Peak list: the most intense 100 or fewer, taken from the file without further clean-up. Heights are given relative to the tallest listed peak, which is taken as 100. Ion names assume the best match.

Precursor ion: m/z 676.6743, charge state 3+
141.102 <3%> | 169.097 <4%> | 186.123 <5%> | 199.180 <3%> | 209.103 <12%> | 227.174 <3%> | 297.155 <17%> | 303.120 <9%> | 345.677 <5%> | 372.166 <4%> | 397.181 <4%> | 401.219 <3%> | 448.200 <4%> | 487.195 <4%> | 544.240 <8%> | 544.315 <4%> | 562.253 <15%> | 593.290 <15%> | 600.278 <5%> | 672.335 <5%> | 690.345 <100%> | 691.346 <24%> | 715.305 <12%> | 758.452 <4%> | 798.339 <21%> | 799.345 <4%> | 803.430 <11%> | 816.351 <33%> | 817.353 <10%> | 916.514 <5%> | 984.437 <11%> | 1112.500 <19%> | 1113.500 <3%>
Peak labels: 593.29 y5, 690.35 y6, 345.68 y6^2, 803.43 y7, 916.51 y8, 209.10 b2, 372.17 b3, 487.20 b4, 600.28 b5, 715.31 b6, 816.35 b7, 984.44 b9, 1112.50 b10, 672.34 y6-18, 798.34 b7-18, 448.20 b8-18^2, 141.10 internal PA-28, 169.10 internal PA, 199.18 internal LL-28, 227.17 internal LL, 297.16 internal PAQ, 544.24 internal PPSFD, 691.35 y6 iso1, 799.35 b7-18 iso1, 817.35 b7 iso1, 1113.50 b10 iso1
Matches:
1. AHYDLDTPAQLLPPSFDK, very high
Formula: C93H138N22O29 | Monoisotopic mass: 2027.0000 Da | Error: +0.5 ppm | Explained intensity: 88% | Residues whose order the peaks leave open: A1-H2, P8-A9, P14-K18

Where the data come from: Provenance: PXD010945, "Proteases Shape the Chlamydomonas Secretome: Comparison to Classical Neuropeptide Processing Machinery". The sample was sourced from Chlamydomonas reinhardtii. Soluble secretome of mating Chlamydomonas reinhardtii gametes (plus and minus mixed) was analysed to find proteases and cleaved extracellular matrix proteins such as pherophorins. Proteins were fractionated by SDS-PAGE gel slices and identified by LC-MS/MS. Runs are replicate secretome preparations without a comparison between conditions. Recorded for this sample: material: soluble secretome of mating gametes; extract: SDS-PAGE gel slice, tryptic digest. The proteins were cleaved with trypsin. Recorded on Orbitrap Fusion.